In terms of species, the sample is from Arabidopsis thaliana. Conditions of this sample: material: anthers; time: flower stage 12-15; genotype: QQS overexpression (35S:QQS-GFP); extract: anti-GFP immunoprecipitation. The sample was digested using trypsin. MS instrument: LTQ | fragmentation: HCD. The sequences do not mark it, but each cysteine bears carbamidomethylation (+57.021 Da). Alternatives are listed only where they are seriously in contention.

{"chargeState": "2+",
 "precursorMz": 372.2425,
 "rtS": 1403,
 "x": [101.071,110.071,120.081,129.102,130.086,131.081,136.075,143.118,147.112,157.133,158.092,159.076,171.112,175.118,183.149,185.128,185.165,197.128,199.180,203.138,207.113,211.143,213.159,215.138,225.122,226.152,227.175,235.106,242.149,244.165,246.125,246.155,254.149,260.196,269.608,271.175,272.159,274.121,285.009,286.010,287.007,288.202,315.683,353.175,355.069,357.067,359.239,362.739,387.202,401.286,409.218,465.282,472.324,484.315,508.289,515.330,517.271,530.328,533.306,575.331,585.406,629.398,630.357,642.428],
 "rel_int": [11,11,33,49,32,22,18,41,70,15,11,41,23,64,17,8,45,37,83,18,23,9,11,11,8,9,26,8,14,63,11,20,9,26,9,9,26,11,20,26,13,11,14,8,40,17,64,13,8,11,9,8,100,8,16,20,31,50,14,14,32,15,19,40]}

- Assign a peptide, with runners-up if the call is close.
  TGLLLAR 0.99

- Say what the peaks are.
  175.118 [y1+], 246.155 [y2+], 359.239 [y3+], 472.324 [y4+], 585.406 [y5+], 642.428 [y6+], 159.076 [b2+], 272.159 [b3+], 158.092 [y1-NH3+], 254.149 [b3-H2O+], 131.081 [a2+], 244.165 [a3+]

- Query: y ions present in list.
  y1, y2, y3, y4, y5 and y6.

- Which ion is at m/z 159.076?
  The ion observed at m/z 159.076 is b2+. It represents the first 2 residues (TG), charge 1+.

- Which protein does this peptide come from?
  Large ribosomal subunit protein uL18z (RPL5A, Q8LBI1), residues 101 to 107 (other genes whose proteins hold it: 9).

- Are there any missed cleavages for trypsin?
  No missed cleavages.